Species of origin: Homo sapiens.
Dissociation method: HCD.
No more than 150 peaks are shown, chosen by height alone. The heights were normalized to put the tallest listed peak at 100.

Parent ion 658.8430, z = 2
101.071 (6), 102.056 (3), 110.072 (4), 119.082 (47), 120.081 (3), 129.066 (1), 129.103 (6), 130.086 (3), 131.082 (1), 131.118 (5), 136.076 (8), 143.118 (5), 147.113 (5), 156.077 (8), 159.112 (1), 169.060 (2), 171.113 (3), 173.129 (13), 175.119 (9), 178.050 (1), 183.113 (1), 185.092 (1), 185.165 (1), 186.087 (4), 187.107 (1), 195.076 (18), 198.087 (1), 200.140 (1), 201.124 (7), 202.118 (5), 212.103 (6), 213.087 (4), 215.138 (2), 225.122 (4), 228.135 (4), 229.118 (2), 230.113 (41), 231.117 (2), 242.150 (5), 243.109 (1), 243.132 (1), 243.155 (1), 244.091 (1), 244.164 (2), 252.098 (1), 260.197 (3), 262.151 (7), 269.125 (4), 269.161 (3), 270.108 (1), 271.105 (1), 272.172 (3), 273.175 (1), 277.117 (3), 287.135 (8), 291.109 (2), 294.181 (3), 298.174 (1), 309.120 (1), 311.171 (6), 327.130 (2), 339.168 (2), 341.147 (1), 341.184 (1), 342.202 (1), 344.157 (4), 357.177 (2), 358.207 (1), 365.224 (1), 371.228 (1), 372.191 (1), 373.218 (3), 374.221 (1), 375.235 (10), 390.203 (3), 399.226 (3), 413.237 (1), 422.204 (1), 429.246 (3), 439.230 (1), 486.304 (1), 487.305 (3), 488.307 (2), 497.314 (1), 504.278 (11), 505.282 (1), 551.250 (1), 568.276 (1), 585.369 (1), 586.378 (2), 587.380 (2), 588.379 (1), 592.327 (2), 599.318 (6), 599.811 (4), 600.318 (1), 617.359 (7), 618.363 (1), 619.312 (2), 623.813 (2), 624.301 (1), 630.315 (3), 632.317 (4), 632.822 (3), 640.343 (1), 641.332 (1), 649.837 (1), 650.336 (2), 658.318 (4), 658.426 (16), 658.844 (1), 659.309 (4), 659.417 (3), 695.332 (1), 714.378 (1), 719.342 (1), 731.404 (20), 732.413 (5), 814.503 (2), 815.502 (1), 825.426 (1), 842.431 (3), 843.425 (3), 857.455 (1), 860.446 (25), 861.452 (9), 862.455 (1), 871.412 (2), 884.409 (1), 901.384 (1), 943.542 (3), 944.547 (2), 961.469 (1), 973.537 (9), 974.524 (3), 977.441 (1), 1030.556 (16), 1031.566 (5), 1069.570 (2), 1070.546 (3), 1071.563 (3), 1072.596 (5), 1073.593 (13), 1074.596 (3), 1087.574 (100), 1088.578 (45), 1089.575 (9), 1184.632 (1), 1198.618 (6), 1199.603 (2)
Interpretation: TQGGLENLELSR, probability 0.99
Mods: none; Molecular formula: C54H93N17O21; Monoisotopic mass: 1315.6732 Da; Matched intensity: 61%; Bonds covered: 10 of 11; Source protein: ER membrane protein complex subunit 2 (EMC2, Q15006); Position in protein: 201-212; Protein's organism: Homo sapiens; Order taken from the database: T1-Q2
Annotation: 175.119 [y1], 262.151 [y2], 375.235 [y3], 504.278 [y4], 617.359 [y5], 731.404 [y6], 860.446 [y7], 973.537 [y8], 1030.556 [y9], 1087.574 [y10], 230.113 [b2], 287.135 [b3], 344.157 [b4], 358.207 [y3-NH3], 714.378 [y6-NH3], 842.431 [y7-H2O], 843.425 [y7-NH3], 1069.570 [y10-H2O], 1070.546 [y10-NH3], 599.318 [y11-H2O++], 599.811 [y11-NH3++], 212.103 [b2-H2O], 213.087 [b2-NH3], 269.125 [b3-H2O], 270.108 [b3-NH3], 327.130 [b4-NH3], 439.230 [b5-H2O], 568.276 [b6-H2O], 202.118 [a2], 649.837 [parent-H2O++], 650.336 [parent-NH3++], 658.844 [parent++], 143.118 [GL-CO internal], 171.113 [GL internal], 173.129 [LS-CO internal], 183.113 [LS-H2O internal], 186.087 [QG internal], 200.140 [NL-CO internal], 201.124 [LS internal], 215.138 [LE-CO internal], 225.122 [LE-H2O internal], 228.135 [NL internal], 243.109 [QGG internal], 243.132 [LE internal], 244.091 [EN internal], 339.168 [LEN-H2O internal], 357.177 [LEN internal], 101.071 [immonium Q], 102.056 [immonium E], 231.117 [b2 isotope], 505.282 [y4 isotope], 600.318 [y11-NH3++ isotope], 618.363 [y5 isotope], 732.413 [y6 isotope], 861.452 [y7 isotope], 862.455 [y7 2nd isotope], 1031.566 [y9 isotope], 1088.578 [y10 isotope], 1089.575 [y10 2nd isotope]